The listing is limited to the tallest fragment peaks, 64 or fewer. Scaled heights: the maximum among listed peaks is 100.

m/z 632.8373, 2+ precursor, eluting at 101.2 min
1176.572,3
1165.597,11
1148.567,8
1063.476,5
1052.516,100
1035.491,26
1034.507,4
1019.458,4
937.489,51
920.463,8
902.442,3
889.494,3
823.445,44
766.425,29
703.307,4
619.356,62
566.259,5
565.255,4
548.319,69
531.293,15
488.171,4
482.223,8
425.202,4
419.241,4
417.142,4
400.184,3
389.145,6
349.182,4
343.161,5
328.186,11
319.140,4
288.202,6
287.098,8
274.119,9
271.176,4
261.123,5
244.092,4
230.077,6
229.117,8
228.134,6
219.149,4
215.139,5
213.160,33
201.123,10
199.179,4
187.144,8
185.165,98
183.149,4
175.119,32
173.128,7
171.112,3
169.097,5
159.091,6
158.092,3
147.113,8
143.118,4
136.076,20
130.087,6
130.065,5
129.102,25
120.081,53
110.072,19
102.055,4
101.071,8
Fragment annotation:
imm(F) 120.08
imm(Y) 136.08
y1-NH3 158.09
int AP 169.10
y1 175.12
a2 185.17
int LD-CO 201.12
b2 213.16
int LD 229.12
int DN 230.08
int PY 261.12
y2-NH3 271.18
int DNG 287.10
y2 288.20
int NGF 319.14
b3 328.19
int LDN 343.16
int LDNG 400.18
b4-NH3 425.20
b5-NH3 482.22
y4-NH3 531.29
y4 548.32
y5 619.36
y6 766.43
y7 823.45
y8-NH3 920.46
y8 937.49
y9-H2O 1034.51
y9-NH3 1035.49
y9 1052.52
y10-NH3 1148.57
y10 1165.60
Possible peptides:
  VLDNGFAPYLR [99%]
Monoisotopic mass: 1263.6612 Da; Matched intensity: 79%; Bond coverage: 9 of 10; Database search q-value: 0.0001; Protein match: Polypeptide N-acetylgalactosaminyltransferase 12 (Galnt12, Q8BGT9); Position in protein: 549-559; Species: Mus musculus

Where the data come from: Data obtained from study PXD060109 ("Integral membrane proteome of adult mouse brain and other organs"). Sample origin: Mus musculus. Sample conditions: genotype: wild type; material: intestine; extract: integral membrane fraction (carbonate-extracted); time: adult. The sample was digested using trypsin.